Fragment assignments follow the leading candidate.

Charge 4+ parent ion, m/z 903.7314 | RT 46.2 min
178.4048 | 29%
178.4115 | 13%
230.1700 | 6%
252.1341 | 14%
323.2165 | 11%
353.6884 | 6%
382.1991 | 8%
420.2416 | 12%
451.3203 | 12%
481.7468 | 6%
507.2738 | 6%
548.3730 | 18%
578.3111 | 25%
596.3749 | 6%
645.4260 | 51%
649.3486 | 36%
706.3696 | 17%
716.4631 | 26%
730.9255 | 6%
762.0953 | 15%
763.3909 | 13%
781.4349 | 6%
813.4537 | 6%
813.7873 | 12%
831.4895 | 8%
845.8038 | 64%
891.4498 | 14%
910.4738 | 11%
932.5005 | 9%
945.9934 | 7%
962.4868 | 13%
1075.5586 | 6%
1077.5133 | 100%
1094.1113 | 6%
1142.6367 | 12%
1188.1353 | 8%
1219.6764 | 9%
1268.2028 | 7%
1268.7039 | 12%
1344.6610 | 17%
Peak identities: 451.3203 y1+, 548.3730 y2+, 645.4260 y3+, 323.2165 y3++, 716.4631 y4+, 831.4895 y5+, 1075.5586 y7+, 1344.6610 y10+, 932.5005 y12++, 1094.1113 y15++, 1142.6367 y16++, 762.0953 y16+++, 1219.6764 y18++, 813.4537 y18+++, 1268.2028 y19++, 845.8038 y19+++, 420.2416 b1+, 507.2738 b2+, 578.3111 b3+, 649.3486 b4+, 706.3696 b5+, 763.3909 b6+, 891.4498 b7+, 962.4868 b8+, 1077.5133 b9+, 252.1341 internal PPG, 813.7873 y18+++ isotope, 1268.7039 y19++ isotope
Candidates, best first: {"(tmtpro)-DSAAGGQADPPGPPLLSK(tmtpro)PGDEDDAPPK(tmtpro)": 0.99}
PTMs: a TMTpro tag on the N-terminus, a TMTpro tag on K18 and a TMTpro tag on K28
Formula: C139[13C]21H254N34[15N]6O53
Precursor mass error: +0.8 ppm
Cleavages seen: 20 of 27
From protein: AT-rich interactive domain-containing protein 1B (ARID1B, Q8NFD5)
Position in protein: 247-274

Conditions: The biological material was derived from Homo sapiens. The protease used was trypsin. MS/MS on Orbitrap Fusion Lumos, fragmentation by HCD.